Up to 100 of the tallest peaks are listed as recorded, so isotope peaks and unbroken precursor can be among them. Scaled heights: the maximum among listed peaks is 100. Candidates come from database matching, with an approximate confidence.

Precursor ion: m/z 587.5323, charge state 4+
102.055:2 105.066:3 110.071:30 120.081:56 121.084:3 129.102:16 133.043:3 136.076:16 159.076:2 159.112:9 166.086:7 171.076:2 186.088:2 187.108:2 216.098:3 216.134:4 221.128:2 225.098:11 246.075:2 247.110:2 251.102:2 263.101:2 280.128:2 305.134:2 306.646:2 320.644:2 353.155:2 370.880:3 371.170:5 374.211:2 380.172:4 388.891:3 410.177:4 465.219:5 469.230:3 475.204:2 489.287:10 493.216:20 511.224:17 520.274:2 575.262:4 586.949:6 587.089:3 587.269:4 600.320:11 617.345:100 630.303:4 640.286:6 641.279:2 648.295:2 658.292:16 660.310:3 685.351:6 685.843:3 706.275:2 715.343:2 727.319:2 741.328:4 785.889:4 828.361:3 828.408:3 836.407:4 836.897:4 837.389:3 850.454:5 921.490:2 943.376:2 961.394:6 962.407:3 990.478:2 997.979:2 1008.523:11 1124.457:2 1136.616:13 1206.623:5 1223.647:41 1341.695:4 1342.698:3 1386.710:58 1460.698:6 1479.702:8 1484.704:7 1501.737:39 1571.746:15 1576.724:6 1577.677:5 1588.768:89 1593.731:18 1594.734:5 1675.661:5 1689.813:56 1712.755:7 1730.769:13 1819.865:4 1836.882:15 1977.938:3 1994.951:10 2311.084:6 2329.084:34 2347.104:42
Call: HSQGTFTSDYSKYLDSRRAQ
P(correct): 99%
Molecular formula: C100H151N31O35; Explained intensity: 78%
Assignments: 374.21 y3, 617.35 y5, 1008.52 y8, 1136.62 y9, 1223.65 y10, 1386.71 y11, 1501.74 y12, 1588.77 y13, 1689.81 y14, 1836.88 y15, 1994.95 y17, 997.98 y17^2, 225.10 b2, 353.16 b3, 410.18 b4, 511.22 b5, 658.29 b6, 380.17 b7^2, 961.39 b9, 1124.46 b10, 1730.77 b15, 600.32 y5-NH3, 715.34 y6-NH3, 1206.62 y10-NH3, 685.35 y11-NH3^2, 1484.70 y12-NH3, 1571.75 y13-NH3, 785.89 y13-H2O^2, 836.41 y14-H2O^2, 836.90 y14-NH3^2, 1819.87 y15-NH3, 1977.94 y17-NH3, 493.22 b5-H2O, 247.11 b5-H2O^2, 640.29 b6-H2O, 320.64 b6-H2O^2, 741.33 b7-H2O, 371.17 b7-H2O^2, 828.36 b8-H2O, 1712.76 b15-H2O, 630.30 a6, 2347.10 parent, 159.08 int. GT, 186.09 int. QG, 216.10 int. SQ, 216.13 int. SK, 251.10 int. YS, 520.27 int. KYLD, 110.07 immonium H, 120.08 immonium F, 136.08 immonium Y, 121.08 immonium F isotope, 641.28 b6-H2O isotope, 685.84 y11-NH3^2 isotope, 837.39 y14-NH3^2 isotope, 962.41 b9 isotope

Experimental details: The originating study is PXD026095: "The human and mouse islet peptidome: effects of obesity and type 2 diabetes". Species in the dataset: Homo sapiens and Mus musculus. Note that the peptides were measured with no protease digestion. Which instrument? Q Exactive.